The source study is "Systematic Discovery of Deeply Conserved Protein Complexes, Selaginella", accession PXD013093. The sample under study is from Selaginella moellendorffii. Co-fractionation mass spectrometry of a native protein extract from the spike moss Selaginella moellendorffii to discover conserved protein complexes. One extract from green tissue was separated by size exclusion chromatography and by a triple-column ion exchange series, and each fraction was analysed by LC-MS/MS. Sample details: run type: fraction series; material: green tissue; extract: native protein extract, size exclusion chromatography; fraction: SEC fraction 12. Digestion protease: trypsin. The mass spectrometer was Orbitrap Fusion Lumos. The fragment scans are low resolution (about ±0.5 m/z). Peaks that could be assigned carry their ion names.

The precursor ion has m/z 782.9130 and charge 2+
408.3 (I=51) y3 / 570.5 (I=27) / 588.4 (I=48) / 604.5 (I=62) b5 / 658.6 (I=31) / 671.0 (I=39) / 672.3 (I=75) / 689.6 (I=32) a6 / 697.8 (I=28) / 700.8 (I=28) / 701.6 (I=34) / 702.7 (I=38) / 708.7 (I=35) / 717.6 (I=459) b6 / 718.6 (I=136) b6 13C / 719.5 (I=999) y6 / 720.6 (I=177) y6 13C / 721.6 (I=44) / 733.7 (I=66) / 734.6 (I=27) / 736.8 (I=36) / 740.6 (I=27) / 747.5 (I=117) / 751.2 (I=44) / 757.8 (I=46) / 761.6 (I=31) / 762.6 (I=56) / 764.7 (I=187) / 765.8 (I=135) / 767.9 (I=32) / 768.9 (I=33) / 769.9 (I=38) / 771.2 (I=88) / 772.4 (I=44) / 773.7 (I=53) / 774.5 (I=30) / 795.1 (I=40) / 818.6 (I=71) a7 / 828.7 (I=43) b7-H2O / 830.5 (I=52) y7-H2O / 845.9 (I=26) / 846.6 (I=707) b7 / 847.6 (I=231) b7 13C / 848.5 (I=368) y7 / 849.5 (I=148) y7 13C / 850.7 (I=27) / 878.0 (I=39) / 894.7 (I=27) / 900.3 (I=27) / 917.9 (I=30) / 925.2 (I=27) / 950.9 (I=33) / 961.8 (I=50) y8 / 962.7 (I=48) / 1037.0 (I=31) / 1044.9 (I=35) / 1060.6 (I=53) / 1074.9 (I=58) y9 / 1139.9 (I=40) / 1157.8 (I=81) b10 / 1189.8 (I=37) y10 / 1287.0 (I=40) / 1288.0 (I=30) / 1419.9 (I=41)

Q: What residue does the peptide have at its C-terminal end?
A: That is leucine or isoleucine (L/I).

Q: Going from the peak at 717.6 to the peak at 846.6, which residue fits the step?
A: The gap amounts to 129.0; the matching residue is glutamate (E) at residue mass 129.0.

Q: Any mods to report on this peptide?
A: Yes, it has oxidation on M12.

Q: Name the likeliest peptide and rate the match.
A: VIYDLLEPTIEM(+15.99)I
Probability correct: 99%

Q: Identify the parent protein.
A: Amidase domain-containing protein (SELMODRAFT_439658, D8R6S9), residues 613 to 625.

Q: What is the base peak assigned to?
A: m/z 719.5 corresponds to y6, i.e. the last 6 residues (PTIEMI), charge 1+.

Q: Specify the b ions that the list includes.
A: b5, b6, b7 and b10.

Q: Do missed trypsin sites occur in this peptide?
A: The peptide contains none.